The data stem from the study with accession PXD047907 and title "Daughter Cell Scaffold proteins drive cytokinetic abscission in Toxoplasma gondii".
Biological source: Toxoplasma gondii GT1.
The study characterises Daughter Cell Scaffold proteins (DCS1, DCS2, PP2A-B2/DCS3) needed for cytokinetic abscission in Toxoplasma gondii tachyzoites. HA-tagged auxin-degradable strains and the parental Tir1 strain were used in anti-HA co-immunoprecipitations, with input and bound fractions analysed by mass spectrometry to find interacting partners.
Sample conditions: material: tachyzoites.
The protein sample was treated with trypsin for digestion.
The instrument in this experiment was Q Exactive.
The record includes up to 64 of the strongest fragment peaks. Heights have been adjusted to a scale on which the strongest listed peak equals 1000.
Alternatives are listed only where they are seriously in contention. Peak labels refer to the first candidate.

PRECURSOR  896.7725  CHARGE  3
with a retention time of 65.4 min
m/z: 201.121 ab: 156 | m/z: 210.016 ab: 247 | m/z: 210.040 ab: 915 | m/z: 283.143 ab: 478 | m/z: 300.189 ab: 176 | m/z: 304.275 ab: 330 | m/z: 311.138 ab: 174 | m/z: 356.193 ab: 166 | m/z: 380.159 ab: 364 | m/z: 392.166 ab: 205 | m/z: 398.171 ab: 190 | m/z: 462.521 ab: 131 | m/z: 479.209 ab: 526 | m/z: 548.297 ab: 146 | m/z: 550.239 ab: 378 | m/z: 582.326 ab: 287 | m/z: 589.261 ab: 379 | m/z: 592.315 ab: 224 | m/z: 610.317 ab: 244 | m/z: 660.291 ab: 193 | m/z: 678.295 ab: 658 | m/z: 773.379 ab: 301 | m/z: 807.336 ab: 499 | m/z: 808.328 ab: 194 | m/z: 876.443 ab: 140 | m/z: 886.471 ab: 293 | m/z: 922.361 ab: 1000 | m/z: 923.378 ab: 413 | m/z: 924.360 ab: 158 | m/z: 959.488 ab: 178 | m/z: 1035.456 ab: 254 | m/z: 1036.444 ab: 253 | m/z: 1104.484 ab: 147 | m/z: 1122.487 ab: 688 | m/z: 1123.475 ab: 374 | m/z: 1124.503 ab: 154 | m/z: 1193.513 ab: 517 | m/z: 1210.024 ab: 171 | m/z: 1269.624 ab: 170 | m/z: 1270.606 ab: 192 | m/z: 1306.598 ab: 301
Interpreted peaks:
SL internal: 201.121
a2: 283.143
SVL internal: 300.189
b2: 311.138
b3-H2O: 380.159
y3: 392.166
b3: 398.171
y4: 479.209
y5: 550.239
a5: 582.326
PESFQ internal: 589.261
b5-H2O: 592.315
b5: 610.317
y7-H2O: 660.291
y7: 678.295
y8: 807.336
y9: 922.361
y10: 1035.456
y11-H2O: 1104.484
y11: 1122.487
y12: 1193.513
b11: 1269.624
y13: 1306.598
Sequences that fit:
* YFSVLPESFQALLASLDEGAASGC[Carbamidomethyl]R: almost certain, 99%
Formula: C119H182N30O39S | Precursor mass error: +2.1 ppm | Cleavages seen: 14 of 24 | Protein's organism: Toxoplasma gondii | Neutral mass: 2687.296 Da | Stretches of unproven order: Y1-F2, V4-L5, P6-A11, G19-A20, G23-R25